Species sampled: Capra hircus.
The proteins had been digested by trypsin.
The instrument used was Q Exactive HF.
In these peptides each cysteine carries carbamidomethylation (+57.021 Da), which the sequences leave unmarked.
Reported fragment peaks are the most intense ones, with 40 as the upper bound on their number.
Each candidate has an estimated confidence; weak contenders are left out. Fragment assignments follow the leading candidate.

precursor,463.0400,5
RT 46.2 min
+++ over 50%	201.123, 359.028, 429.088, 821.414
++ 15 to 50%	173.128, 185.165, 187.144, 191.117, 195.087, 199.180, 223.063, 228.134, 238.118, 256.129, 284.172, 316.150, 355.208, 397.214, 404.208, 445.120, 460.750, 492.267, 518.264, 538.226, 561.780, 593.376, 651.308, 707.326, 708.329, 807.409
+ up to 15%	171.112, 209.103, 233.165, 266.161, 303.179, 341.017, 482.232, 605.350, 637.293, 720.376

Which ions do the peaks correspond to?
[(284.17, "y2 +HK"), (355.21, "y3 +A"), (492.27, "y4 +H"), (605.35, "y5 +L"), (303.18, "y5++"), (720.38, "y6 +D"), (807.41, "y7 +S"), (404.21, "y7++"), (460.75, "y8++ +L"), (518.26, "y9++ +D"), (561.78, "y10++ +S"), (171.11, "b2 +AV"), (228.13, "b3 +G"), (708.33, "b7"), (821.41, "b8 +L"), (266.16, "y2-H2O"), (238.12, "internal PGT-H2O"), (256.13, "internal PGT"), (316.15, "internal LSD")]

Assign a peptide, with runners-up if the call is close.
1) AVGHLDDLPGTLSDLSDLHAHK 0.99

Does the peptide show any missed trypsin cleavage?
None were missed.